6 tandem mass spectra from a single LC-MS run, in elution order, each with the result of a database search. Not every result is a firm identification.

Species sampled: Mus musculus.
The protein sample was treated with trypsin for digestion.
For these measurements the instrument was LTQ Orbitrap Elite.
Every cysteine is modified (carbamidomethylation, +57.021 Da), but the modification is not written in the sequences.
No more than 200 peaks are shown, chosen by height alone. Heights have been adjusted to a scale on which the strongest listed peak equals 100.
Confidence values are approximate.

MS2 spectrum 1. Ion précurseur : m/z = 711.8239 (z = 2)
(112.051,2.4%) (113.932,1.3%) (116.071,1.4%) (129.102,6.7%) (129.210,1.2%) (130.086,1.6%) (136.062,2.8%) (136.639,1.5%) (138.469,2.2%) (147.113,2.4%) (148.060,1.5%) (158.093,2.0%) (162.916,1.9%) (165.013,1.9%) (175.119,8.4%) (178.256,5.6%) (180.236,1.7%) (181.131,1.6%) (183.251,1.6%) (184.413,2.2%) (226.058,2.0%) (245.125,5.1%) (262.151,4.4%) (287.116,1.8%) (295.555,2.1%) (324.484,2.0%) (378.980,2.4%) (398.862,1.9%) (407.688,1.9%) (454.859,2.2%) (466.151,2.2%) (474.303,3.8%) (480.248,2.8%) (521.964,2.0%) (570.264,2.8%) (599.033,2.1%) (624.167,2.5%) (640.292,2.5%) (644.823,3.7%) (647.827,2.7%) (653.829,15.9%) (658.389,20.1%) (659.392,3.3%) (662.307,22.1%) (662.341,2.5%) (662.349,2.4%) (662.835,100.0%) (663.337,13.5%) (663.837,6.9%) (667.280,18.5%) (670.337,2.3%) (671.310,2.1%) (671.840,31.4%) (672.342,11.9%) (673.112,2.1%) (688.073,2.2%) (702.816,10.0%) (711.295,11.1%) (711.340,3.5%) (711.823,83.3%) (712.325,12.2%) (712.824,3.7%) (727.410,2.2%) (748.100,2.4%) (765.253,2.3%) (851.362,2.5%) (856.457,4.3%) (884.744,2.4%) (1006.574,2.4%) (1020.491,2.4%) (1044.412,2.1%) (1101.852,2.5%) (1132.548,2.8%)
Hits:
  (-17.03)-QGSGRES(+79.97)PSLVSR - 98%
Modifications: cyclisation to pyroglutamate on the N-terminus and phosphorylation on S7
Matched intensity: 60%
Cleavages seen: 4 of 12
Protein: Ataxin-2-like protein (Atxn2l, Q7TQH0)
Neutral mass: 1421.633 Da
Peak assignments:
y_1-NH3	158.09
y_1	175.12
y_2-NH3	245.13
y_2	262.15
y_4	474.30
y_6	658.39
y_6 13C	659.39
precursor-H3PO4++	662.84
precursor-H3PO4++ 13C	663.34
precursor-H3PO4++ 13C2	663.84
b_7-H3PO4	667.28
precursor-H2O++	702.82
precursor++	711.82
precursor++ 13C	712.33
precursor++ 13C2	712.82
y_7-H3PO4	727.41
b_7	765.25
b_9-H3PO4	851.36
y_8-H3PO4	856.46
b_10-H2O	1044.41

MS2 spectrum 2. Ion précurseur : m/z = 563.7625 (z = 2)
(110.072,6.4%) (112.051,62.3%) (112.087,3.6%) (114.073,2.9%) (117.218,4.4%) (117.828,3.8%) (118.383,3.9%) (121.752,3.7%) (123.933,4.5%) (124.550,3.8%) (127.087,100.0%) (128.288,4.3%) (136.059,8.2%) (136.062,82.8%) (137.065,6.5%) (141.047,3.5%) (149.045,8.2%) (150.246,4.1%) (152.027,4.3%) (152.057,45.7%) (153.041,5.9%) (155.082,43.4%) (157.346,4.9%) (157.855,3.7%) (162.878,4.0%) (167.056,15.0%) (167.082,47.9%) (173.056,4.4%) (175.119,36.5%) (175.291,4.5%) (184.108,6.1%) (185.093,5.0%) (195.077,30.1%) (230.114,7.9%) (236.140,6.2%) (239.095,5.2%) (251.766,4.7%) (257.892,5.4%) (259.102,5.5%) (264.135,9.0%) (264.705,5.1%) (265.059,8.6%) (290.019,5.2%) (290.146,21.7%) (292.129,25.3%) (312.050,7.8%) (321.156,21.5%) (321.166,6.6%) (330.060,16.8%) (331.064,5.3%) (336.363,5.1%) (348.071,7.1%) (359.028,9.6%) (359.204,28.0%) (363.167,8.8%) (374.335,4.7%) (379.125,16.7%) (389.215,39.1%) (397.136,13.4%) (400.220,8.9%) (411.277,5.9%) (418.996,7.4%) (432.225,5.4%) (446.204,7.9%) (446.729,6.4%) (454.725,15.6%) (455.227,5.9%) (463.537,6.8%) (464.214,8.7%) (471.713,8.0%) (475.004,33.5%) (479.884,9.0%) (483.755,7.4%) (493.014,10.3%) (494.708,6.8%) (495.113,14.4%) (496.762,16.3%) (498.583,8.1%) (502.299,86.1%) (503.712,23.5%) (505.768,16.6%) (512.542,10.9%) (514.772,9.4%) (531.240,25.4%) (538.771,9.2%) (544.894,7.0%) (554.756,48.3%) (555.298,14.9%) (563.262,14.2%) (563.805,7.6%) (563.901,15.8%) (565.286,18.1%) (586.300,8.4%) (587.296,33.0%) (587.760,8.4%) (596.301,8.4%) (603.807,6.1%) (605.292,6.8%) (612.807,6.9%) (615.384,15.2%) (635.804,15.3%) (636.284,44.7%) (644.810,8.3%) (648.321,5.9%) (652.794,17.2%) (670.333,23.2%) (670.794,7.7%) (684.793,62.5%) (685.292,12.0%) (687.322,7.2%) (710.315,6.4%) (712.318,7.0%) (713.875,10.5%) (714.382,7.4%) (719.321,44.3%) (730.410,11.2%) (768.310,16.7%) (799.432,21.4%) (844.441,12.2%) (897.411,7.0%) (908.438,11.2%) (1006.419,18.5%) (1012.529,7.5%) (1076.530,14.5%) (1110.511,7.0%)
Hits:
  QTS(+79.97)DILVDR - 99%
Modifications: phosphorylation on S3
Matched intensity: 18%
Cleavages seen: 7 of 8
Protein: PAS domain-containing serine/threonine-protein kinase (Pask, Q8CEE6)
Neutral mass: 1125.510 Da
Peak assignments:
immonium R-NH3	112.09
y_1	175.12
b_2	230.11
y_2	290.15
y_3	389.22
y_7-H3PO4++	400.22
b_4-NH3	495.11
y_4	502.30
precursor-H3PO4++	514.77
precursor-H2O++	554.76
y_5	615.38
y_6	730.41
y_7-H3PO4	799.43
y_7	897.41

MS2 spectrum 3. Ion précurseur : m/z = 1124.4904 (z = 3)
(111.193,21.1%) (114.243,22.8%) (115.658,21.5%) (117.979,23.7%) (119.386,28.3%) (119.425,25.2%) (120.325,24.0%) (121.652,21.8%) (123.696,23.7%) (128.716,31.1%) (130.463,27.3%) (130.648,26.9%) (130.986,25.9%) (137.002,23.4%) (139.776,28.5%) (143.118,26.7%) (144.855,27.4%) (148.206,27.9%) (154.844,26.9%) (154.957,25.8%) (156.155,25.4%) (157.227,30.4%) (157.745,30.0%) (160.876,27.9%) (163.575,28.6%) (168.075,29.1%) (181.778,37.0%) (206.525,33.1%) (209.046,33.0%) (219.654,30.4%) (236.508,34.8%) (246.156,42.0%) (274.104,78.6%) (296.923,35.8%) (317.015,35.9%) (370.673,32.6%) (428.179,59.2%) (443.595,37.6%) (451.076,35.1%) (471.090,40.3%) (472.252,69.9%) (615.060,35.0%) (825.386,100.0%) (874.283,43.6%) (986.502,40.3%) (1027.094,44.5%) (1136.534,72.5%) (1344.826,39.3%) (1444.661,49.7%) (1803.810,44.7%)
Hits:
  SEGLSQEATPSQDLIQHSCS(+79.97)PVDHSEPEAR - 35%
  SEGLSQEATPSQDLIQHS(+79.97)CSPVDHSEPEAR - 10%
  SEGLSQEAT(+79.97)PSQDLIQHSCSPVDHSEPEAR - 5%
  anything else - 50%
Neutral mass: 3370.449 Da
Peak assignments for the leading candidate:
y_2	246.16
b_3	274.10
internal-PSQD	428.18
y_4	472.25
y_7	825.39
y_10	1136.53

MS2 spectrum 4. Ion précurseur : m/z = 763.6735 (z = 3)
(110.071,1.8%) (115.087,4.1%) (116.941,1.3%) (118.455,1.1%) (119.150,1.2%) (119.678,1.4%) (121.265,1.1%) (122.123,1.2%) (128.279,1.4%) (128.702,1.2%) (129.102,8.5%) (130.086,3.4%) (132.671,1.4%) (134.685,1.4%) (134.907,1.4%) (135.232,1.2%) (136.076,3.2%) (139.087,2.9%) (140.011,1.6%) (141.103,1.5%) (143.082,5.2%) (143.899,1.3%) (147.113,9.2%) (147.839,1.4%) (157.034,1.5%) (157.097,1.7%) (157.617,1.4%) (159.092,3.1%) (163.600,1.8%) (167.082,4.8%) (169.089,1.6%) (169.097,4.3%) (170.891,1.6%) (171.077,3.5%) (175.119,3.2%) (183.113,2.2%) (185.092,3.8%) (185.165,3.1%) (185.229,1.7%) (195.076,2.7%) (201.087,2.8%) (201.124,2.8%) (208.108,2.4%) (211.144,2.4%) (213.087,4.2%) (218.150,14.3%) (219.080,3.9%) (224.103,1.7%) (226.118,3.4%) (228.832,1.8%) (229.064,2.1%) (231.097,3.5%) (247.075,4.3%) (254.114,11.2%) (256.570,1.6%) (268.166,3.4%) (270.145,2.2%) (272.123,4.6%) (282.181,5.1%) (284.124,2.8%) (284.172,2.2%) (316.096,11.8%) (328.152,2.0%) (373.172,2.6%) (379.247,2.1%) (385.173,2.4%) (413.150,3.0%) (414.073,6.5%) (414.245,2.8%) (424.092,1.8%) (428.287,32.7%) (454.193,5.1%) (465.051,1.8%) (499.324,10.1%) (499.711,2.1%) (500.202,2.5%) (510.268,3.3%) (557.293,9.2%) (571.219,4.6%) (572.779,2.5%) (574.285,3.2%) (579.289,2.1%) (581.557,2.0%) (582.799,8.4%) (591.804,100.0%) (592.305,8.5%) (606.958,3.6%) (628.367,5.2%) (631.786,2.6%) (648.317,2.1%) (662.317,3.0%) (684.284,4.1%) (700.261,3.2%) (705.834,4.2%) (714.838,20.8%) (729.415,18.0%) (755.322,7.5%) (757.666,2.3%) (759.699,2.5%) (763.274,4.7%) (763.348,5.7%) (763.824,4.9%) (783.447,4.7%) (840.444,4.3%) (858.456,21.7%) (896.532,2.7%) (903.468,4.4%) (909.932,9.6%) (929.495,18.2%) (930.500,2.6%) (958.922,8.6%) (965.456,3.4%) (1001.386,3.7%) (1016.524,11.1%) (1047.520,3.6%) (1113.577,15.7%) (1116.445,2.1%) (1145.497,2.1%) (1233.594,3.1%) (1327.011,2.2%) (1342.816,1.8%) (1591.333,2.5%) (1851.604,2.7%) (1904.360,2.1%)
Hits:
  AAETPAVASCWSGPQVS(+79.97)PEHK - 90%
Modifications: phosphorylation on S17
Matched intensity: 15%
Cleavages seen: 7 of 20
Protein: Serine/arginine repetitive matrix protein 2 (Srrm2, Q8BTI8)
Neutral mass: 2287.999 Da
Peak assignments:
immonium H	110.07
a_2	115.09
y_1-H2O	129.10
y_1-NH3	130.09
b_2	143.08
y_1	147.11
immonium W	159.09
b_3-H2O	254.11
b_3	272.12
y_2	284.17
b_4	373.17
y_4	510.27
y_5-H3PO4	579.29
precursor-H2O+++	757.67
y_8-H3PO4	903.47
y_17-H3PO4++	909.93
y_17++	958.92
y_10-H3PO4	1047.52
y_10	1145.50
y_11-H3PO4	1233.59

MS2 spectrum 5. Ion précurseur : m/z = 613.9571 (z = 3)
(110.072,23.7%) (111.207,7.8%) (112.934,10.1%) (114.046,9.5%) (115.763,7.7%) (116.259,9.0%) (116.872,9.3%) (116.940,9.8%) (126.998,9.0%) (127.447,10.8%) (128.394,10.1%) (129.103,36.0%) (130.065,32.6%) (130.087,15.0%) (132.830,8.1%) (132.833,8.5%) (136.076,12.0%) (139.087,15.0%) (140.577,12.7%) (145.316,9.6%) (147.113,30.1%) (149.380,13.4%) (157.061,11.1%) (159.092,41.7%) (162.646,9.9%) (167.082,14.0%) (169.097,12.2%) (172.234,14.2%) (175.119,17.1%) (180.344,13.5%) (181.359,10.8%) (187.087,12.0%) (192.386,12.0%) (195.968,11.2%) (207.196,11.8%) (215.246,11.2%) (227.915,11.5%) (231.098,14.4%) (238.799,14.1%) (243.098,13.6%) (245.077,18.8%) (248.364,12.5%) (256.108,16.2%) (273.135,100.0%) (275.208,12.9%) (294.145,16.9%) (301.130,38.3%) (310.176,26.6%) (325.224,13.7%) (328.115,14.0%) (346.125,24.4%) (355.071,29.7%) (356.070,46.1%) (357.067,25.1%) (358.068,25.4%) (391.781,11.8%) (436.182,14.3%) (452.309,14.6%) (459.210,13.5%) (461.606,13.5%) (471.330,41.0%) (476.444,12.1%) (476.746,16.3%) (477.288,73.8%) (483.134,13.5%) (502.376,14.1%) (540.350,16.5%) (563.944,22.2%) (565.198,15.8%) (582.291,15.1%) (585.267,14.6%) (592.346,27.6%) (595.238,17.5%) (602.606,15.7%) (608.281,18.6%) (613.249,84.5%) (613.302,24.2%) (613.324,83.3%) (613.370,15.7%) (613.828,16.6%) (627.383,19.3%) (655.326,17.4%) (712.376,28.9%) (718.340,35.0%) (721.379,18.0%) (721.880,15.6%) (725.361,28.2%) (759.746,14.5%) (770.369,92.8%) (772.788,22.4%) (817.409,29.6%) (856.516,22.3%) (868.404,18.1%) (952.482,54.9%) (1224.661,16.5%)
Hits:
  NWTEDIEGGISS(+79.97)PVKK - 95%
Modifications: phosphorylation on S12
Matched intensity: 33%
Cleavages seen: 7 of 15
Protein: Nuclear factor 1 C-type (Nfic, P70255)
Neutral mass: 1838.849 Da
Peak assignments:
y_1-H2O	129.10
y_1-NH3	130.09
y_1	147.11
immonium W	159.09
a_2	273.14
y_2	275.21
b_2	301.13
internal-PVK	325.22
internal-TED-H2O	328.12
internal-TED	346.13
internal-TEDI	459.21
y_4	471.33
y_9++	476.75
y_5-H3PO4	540.35
precursor-NH3+++	608.28
y_6-H3PO4	627.38
y_12++	655.33
y_14-H3PO4++	721.38
y_14-H3PO4++ 13C	721.88
y_6	725.36
y_14++	770.37
y_9	952.48

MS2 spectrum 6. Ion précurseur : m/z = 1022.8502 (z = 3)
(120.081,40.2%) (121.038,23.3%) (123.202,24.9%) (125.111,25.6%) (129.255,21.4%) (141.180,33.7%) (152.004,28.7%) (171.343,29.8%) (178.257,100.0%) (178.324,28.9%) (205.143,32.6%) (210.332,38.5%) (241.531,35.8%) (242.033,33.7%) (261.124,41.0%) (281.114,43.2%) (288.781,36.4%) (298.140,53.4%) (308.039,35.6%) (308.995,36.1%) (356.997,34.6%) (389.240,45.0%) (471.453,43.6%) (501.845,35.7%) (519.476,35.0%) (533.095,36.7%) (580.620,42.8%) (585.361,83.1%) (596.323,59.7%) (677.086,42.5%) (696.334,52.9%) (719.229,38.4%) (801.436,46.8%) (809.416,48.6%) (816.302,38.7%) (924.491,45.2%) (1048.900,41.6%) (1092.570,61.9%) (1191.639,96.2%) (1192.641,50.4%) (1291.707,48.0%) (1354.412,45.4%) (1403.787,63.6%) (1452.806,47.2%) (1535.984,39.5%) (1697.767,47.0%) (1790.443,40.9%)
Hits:
  ASALSEHISPVVVIPAEVSS(+79.97)PDSEPVLEK - 50%
  ASALSEHISPVVVIPAEVS(+79.97)SPDSEPVLEK - 40%
Protein: Huntingtin-interacting protein 1 (Hip1, Q8VD75)
Neutral mass: 3065.529 Da
Peak assignments for the leading candidate:
internal-PAE	298.14
y_3	389.24
y_5	585.36
b_12++	596.32
b_7	696.33
y_7	801.44
b_8	809.42
b_11	1092.57
b_12	1191.64
b_12 13C	1192.64
b_14	1403.79